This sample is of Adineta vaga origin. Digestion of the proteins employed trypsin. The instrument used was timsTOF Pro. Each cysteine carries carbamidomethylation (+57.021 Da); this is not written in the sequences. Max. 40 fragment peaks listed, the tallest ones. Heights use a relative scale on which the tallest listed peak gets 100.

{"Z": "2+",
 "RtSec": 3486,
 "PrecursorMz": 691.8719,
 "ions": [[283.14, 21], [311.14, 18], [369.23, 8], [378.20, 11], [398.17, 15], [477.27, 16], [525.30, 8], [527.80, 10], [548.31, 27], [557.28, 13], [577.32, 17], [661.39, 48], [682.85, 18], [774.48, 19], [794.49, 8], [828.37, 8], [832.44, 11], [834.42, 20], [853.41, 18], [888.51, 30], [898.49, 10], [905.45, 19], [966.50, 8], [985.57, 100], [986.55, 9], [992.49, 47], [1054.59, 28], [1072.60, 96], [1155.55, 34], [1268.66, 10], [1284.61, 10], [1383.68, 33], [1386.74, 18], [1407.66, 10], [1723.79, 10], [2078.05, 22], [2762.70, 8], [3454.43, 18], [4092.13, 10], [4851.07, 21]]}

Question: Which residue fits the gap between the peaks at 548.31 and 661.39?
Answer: The separation is 113.08, consistent with leucine or isoleucine (L/I) at residue mass 113.08.

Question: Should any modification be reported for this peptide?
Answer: No.

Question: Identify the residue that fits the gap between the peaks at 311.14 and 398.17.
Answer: A difference of 87.03 is observed; it matches serine (S), residue mass 87.03.

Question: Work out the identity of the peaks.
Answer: {"a2": 283.14, "b2": 311.14, "y4": 378.20, "b3": 398.17, "y5": 477.27, "y11-18^2": 527.80, "y6": 548.31, "y7": 661.39, "y8": 774.48, "y9": 888.51, "y10": 985.57, "y11-18": 1054.59, "y11": 1072.60}

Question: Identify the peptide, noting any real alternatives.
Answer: FYSPNILAVGSSK [99%]
Further peaks fit a co-eluting peptide: VEYSAEQWLMK, 2+, precursor 692.34. Ions: y4 577.32, y6 834.42, y8 992.49, y9 1155.55